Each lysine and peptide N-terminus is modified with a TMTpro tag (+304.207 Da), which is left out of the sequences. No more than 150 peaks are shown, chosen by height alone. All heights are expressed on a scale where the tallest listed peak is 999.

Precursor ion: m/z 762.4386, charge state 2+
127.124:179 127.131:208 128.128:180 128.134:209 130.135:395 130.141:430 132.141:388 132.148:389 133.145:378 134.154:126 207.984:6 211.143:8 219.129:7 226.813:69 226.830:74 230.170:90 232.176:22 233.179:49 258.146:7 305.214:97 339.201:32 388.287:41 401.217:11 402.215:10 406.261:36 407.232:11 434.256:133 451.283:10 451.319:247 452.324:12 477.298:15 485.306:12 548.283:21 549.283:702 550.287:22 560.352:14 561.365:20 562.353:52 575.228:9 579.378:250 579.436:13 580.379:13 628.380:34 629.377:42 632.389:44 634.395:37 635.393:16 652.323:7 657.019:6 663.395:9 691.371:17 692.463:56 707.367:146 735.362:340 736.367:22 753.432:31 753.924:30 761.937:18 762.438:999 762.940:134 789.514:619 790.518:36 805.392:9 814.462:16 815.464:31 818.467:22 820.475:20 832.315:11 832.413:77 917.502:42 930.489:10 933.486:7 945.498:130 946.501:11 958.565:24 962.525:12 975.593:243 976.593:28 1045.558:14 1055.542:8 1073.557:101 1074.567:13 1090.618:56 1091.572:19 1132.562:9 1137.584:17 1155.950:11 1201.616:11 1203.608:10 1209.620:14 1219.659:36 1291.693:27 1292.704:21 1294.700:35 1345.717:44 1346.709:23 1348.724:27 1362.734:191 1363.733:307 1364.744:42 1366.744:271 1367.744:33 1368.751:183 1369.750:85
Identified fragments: 451.319 -> y1 +K; 579.378 -> y2 +Q; 692.463 -> y3 +I; 789.514 -> y4 +P; 975.593 -> y5 +W; 1090.618 -> y6 +D; 434.256 -> b1 +E; 549.283 -> b2 +D; 735.362 -> b3 +W; 832.413 -> b4 +P; 945.498 -> b5 +I; 1073.557 -> b6 +Q; 561.365 -> y2-H2O; 562.353 -> y2-NH3; 958.565 -> y5-NH3; 1055.542 -> b6-H2O; 406.261 -> a1; 707.367 -> a3; 917.502 -> a5; 1045.558 -> a6; 753.432 -> prec-H2O^2; 753.924 -> prec-NH3^2; 762.438 -> prec^2; 211.143 -> internal PI; 339.201 -> internal PIQ; 305.214 -> intact tag; 127.124 -> reporter ion; 127.131 -> reporter ion; 128.128 -> reporter ion; 128.134 -> reporter ion; 130.135 -> reporter ion; 130.141 -> reporter ion; 132.141 -> reporter ion; 132.148 -> reporter ion; 133.145 -> reporter ion; 134.154 -> reporter ion; 452.324 -> y1 isotope; 550.287 -> b2 isotope; 580.379 -> y2 isotope; 736.367 -> b3 isotope; 762.940 -> prec^2 isotope; 790.518 -> y4 isotope; 946.501 -> b5 isotope; 976.593 -> y5 isotope; 1074.567 -> b6 isotope
Candidate peptides:
#1 EDWPIQK - 99%
PTMs: only the fixed ones | Monoisotopic mass: 1522.8641 Da | Explained intensity: 77% | Bond coverage: 6 of 6 | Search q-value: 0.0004 | Protein match: Threonine--tRNA ligase (thrS, Q6MML0) | Position in protein: 143-149 | Protein's organism: Bdellovibrio bacteriovorus | Observed mass: 1522.863 Da | Order not fixed by the main ion series: none

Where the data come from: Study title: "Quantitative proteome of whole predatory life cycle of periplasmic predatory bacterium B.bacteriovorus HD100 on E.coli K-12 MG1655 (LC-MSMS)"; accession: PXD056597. Species of origin: Bdellovibrio bacteriovorus HD100. The sample: strain: HD100 and K-12 MG1655; material: cell pellet; genotype: wild type; medium: Ca/HEPES buffer. Digestion enzyme: trypsin. The measurements were made on Orbitrap Fusion Lumos.